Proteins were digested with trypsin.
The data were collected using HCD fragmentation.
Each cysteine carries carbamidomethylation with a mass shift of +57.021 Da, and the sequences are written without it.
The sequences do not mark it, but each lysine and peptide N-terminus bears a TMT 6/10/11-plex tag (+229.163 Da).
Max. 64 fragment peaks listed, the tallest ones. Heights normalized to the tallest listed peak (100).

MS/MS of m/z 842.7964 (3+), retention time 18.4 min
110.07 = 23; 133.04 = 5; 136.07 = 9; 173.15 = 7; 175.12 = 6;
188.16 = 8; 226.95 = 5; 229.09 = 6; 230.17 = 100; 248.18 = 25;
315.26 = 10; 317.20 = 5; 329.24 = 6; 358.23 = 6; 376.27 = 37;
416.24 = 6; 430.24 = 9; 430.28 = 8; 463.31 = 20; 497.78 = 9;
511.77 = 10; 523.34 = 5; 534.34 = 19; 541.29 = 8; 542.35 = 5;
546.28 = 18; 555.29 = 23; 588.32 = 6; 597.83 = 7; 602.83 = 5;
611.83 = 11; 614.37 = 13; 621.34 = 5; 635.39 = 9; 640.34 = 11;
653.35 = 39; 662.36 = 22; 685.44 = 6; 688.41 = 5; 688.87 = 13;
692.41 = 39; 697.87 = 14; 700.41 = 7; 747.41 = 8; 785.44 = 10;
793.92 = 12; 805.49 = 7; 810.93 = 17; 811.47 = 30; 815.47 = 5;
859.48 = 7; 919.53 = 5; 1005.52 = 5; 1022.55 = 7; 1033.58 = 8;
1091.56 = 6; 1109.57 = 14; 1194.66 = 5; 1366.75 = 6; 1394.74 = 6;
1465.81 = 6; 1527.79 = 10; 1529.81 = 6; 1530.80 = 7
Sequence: RSDTGLYSITAVNNLGTASK, probability 99%
Elemental formula: C103[13C]8H186N28[15N]2O36; Theoretical neutral mass: 2525.3855 Da; Error: -7.2 ppm; Bonds covered: 15 of 19; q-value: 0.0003
Explained peaks: cleaved tag 230.17; b10-18(2+) 653.35; y5 692.41; y1 376.27; b8(2+) 555.29; b10(2+) 662.36; y2 463.31; y3 534.34; b8-18(2+) 546.28; b11(2+) 697.87; b8 1109.57; b11-18(2+) 688.87; b9(2+) 611.83; b7(2+) 511.77; b6(2+) 430.24; imm(Y) 136.07; y4 635.39; y8 1033.58; b12(2+) 747.41; b6 859.48; y6 805.49; b7 1022.55; a11 1366.75; b3 588.32; b11 1394.74; int. NN 229.09; b8-18 1091.56; y7 919.53; b9-18(2+) 602.83; b7-17 1005.52